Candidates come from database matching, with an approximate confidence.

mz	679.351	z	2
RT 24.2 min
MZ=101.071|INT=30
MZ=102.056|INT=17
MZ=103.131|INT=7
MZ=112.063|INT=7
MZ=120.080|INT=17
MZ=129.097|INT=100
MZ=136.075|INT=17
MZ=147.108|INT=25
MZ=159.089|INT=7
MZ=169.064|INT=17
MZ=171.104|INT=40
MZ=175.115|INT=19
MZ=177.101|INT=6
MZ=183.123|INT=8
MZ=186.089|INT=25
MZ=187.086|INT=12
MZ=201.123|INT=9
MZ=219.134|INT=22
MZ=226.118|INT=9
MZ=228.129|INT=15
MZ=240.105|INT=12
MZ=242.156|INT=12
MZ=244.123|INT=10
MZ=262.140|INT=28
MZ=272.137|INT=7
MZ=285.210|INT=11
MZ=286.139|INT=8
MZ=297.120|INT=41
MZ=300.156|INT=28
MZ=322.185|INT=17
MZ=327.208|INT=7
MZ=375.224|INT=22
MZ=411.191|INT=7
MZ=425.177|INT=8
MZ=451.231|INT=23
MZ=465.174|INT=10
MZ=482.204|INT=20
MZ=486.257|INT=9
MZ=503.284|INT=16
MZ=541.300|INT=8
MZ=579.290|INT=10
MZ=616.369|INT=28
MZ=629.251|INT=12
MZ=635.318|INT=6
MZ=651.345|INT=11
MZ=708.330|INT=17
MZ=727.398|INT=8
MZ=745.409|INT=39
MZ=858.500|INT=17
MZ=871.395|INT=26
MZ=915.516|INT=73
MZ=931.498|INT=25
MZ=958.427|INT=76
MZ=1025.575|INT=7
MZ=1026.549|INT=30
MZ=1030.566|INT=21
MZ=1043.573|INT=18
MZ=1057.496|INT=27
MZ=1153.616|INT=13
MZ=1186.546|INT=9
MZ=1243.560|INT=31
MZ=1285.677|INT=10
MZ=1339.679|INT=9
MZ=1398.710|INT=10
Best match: EGQQGLELQIDK
Confidence: 0.99
Other possibilities: nothing close
Modifications: none
Theoretical neutral mass: 1356.6885 Da
Intensity explained: 35%
Cleavages seen: 8 of 11
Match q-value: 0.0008
Residues whose order the peaks leave open: E1-Q3, D11-K12
Peak identities: 101.071 (imm(Q)) | 102.056 (a1) | 169.064 (b2-18) | 262.140 (y2) | 297.120 (b3-18) | 375.224 (y3) | 425.177 (b4-18) | 482.204 (b5-18) | 486.257 (y4-17) | 503.284 (y4) | 616.369 (y5) | 727.398 (y6-18) | 745.409 (y6) | 858.500 (y7) | 915.516 (y8) | 1026.549 (y9-17) | 1043.573 (y9) | 1153.616 (y10-18)
Probably co-isolated: IGEVSYEEFQR [z=2] - 300.156 (b3) | 579.290 (y4) | 708.330 (y5) | 871.395 (y6) | 958.427 (y7) | 1057.496 (y8) | 1186.546 (y9) | 1243.560 (y10)

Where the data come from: enzyme=trypsin.